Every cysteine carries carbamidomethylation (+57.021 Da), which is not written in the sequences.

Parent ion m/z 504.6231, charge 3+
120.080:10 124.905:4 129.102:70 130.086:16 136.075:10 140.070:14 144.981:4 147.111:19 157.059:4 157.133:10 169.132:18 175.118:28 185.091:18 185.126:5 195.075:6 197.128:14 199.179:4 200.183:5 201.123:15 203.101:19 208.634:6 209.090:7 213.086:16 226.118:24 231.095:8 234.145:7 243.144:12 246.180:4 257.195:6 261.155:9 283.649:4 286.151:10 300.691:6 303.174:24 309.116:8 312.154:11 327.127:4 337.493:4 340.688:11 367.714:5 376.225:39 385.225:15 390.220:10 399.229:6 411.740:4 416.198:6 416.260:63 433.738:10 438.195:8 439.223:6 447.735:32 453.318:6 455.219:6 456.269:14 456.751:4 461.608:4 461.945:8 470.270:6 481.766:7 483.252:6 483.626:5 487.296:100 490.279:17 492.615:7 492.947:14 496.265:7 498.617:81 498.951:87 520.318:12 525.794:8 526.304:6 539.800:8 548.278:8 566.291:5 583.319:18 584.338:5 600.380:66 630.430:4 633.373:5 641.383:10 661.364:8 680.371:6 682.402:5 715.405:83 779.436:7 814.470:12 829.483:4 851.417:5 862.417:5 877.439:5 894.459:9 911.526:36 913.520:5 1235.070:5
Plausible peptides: {"ETNKKPVDLAIQR": "99%"}
PTMs: none
Molecular formula: C65H114N20O21
Monoisotopic mass: 1510.8467 Da
Matched intensity: 63%
Bonds covered: 11 of 12
Source protein: Cell division cycle protein 73 (cdc-73, Q9N5U5)
Protein's organism: Caenorhabditis elegans
Precursor neutral mass: 1510.847 Da
Order not shown by the fragments: N3-K4
Matched peaks: 157.133 -> LA-CO internal, 169.132 -> PV-CO internal, 175.118 -> y1, 185.126 -> LA internal, 197.128 -> PV internal, 203.101 -> a2, 208.634 -> y3(2+), 213.086 -> b2-H2O, 231.095 -> b2, 243.144 -> NK internal, 257.195 -> KK internal, 286.151 -> y2-NH3, 300.691 -> y5(2+), 303.174 -> y2, 312.154 -> PVD internal, 327.127 -> b3-H2O, 340.688 -> b6-H2O(2+), 390.220 -> b7-H2O(2+), 399.229 -> b7(2+), 416.260 -> y3, 447.735 -> b8-H2O(2+), 453.318 -> KKPV internal, 455.219 -> b4-H2O, 456.269 -> y8(2+), 461.608 -> y12(3+), 470.270 -> y4-NH3, 487.296 -> y4, 498.617 -> precursor-H2O(3+), 498.951 -> precursor-NH3(3+), 520.318 -> y9(2+), 539.800 -> b10-H2O(2+), 583.319 -> b5-H2O, 600.380 -> y5, 641.383 -> y11(2+), 680.371 -> b6-H2O, 715.405 -> y6, 779.436 -> b7-H2O, 814.470 -> y7, 894.459 -> b8-H2O, 911.526 -> y8

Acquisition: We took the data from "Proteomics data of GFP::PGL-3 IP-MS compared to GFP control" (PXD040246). This sample is of Caenorhabditis elegans origin. The digestion used trypsin. Recorded with HCD fragmentation (instrument: Orbitrap Exploris 480).